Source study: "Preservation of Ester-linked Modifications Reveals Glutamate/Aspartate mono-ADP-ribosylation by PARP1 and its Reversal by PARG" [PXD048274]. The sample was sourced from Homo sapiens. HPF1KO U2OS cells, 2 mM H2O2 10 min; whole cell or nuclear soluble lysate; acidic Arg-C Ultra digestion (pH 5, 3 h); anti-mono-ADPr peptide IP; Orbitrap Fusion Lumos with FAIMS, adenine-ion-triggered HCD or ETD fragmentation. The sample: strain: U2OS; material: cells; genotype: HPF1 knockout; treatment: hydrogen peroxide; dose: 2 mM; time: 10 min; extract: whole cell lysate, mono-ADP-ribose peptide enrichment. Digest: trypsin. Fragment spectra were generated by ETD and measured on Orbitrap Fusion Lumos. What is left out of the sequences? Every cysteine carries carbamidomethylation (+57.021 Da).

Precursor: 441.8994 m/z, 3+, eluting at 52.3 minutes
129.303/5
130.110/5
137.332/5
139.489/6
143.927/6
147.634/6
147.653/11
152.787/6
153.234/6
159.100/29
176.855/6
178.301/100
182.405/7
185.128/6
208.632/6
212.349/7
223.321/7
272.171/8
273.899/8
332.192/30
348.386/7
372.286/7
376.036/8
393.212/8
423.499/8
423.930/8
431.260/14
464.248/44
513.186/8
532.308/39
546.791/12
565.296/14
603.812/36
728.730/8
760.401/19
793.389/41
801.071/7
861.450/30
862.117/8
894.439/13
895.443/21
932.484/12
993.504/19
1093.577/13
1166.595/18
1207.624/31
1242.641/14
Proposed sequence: TNVVTMPTAHPR
Assignment confidence: 99%
Mods: none
Chemical formula: C56H94N18O17S
Precursor error: -0.1 ppm
Explained intensity: 61%
Precursor neutral mass: 1322.676 Da
Stretches of unproven order: M6-P7, H10-P11
Peak labels: z1+ = 159.100; y2+ = 272.171; c3+ = 332.192; z3+ = 393.212; c4+ = 431.260; z4+ = 464.248; c5+ = 532.308; z10++ = 546.791; z5+ = 565.296; z11++ = 603.812; c7+ = 760.401; z7+ = 793.389; c8+ = 861.450; z8+ = 894.439; z8+H+ = 895.443; c9+ = 932.484; z9+ = 993.504; z10+H+ = 1093.577; c11+ = 1166.595; z11+H+ = 1207.624